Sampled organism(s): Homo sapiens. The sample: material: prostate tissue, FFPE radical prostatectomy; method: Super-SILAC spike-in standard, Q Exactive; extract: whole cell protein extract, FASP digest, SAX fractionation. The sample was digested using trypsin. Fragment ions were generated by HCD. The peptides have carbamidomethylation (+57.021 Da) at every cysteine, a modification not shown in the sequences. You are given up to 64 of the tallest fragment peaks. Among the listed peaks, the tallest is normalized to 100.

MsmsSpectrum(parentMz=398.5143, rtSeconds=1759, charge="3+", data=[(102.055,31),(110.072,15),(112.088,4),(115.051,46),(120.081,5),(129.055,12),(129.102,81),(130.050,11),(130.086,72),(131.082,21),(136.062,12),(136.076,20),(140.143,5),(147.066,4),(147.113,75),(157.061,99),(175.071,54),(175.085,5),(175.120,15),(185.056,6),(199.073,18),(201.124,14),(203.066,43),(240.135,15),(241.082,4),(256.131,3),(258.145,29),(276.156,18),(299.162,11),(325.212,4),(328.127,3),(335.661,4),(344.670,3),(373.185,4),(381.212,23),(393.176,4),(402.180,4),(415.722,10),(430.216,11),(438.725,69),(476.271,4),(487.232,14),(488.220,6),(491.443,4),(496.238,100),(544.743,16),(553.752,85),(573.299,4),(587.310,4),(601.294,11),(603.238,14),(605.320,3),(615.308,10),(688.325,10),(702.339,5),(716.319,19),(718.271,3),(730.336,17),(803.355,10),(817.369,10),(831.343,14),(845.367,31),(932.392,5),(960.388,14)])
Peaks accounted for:
y8++: 496.238
y9++: 553.752
y1-H2O: 129.102
y1: 147.113
y1-NH3: 130.086
y7++: 438.725
a2: 175.071
b2: 203.066
Imm-E: 102.055
y2-H2O: 258.145
y6++: 381.212
y2: 276.156
y9-H2O++: 544.743
internal SL: 201.124
y8-H2O++: 487.232
y7-NH3++: 430.216
b2-H2O: 185.056
Imm-R-NH3: 112.088
internal RES: 373.185
y5-H2O: 587.310
y4: 476.271
b6: 718.271
y5: 605.320
Plausible peptides:
1. SDDN(deam)RESLEK: firm, 99%
Modifications: deamidation on N4; Molecular formula: C46H76N14O23; Explained intensity: 59%; Cleavages seen: 8 of 9; Neutral mass: 1192.521 Da; Order not fixed by the main ion series: S7-L8